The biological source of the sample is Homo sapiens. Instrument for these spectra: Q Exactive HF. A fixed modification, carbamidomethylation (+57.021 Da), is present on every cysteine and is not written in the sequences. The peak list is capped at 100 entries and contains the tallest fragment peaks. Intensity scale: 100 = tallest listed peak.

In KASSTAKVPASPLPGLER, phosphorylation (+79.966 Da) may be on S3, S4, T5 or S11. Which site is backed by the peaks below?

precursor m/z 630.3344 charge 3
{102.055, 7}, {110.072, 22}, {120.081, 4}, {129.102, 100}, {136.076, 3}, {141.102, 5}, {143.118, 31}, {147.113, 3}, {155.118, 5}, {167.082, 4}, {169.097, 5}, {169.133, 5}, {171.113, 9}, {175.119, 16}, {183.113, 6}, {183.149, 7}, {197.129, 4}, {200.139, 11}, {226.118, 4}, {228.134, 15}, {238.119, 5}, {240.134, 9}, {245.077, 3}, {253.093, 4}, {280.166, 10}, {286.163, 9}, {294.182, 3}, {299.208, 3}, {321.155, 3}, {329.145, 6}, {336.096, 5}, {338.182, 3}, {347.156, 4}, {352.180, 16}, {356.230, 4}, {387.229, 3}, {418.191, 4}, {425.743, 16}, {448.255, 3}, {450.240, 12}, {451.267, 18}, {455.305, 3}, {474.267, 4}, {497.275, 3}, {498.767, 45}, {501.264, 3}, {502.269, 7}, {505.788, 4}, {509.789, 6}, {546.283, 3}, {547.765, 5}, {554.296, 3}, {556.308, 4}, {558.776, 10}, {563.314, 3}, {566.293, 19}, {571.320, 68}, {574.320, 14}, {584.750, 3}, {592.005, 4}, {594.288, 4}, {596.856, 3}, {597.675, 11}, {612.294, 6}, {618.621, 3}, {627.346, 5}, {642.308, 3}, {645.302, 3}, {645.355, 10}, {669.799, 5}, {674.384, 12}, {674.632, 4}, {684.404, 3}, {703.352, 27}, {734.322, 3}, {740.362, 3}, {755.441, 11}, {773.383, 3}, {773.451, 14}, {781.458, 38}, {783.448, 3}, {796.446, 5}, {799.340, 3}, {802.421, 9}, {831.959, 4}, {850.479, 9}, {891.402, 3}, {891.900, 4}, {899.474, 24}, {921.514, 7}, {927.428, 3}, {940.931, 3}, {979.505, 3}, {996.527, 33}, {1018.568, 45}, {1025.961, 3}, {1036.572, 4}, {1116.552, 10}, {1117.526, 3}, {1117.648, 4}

Localization to S11 is in line with b7 at 674.384, b8 at 773.451 and y10 at 1116.552; localization to T5 is not. Agreement with b7 at 674.384, b8 at 773.451 and y10 at 1116.552 is found for S11 but not for S4. With the modification on S11 there is a fit to b7 at 674.384, b8 at 773.451 and y10 at 1116.552; with it on S3 there is not. Site = S11; peptide = KASSTAKVPAS(+79.97)PLPGLER.

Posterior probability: 99%
Peak annotations: 175.119: y1 | 474.267: y4 | 571.320: y5 | 286.163: y5++ | 684.404: y6 | 781.458: y7 | 1116.552: y10 | 558.776: y10++ | 200.139: b2 | 546.283: b6 | 674.384: b7 | 773.451: b8 | 387.229: b8++ | 554.296: y5-NH3 | 850.479: y8-H3PO4 | 425.743: y8-H3PO4++ | 921.514: y9-H3PO4 | 1018.568: y10-H3PO4 | 509.789: y10-H3PO4++ | 796.446: y16-H3PO4++ | 831.959: y17-H3PO4++ | 183.113: b2-NH3 | 755.441: b8-H2O | 505.788: b11-H3PO4++ | 597.675: precursor-H3PO4+++ | 299.208: int(AKV) | 336.096: int(PAS(+79.97)) | 347.156: int(ASST) | 102.055: immonium E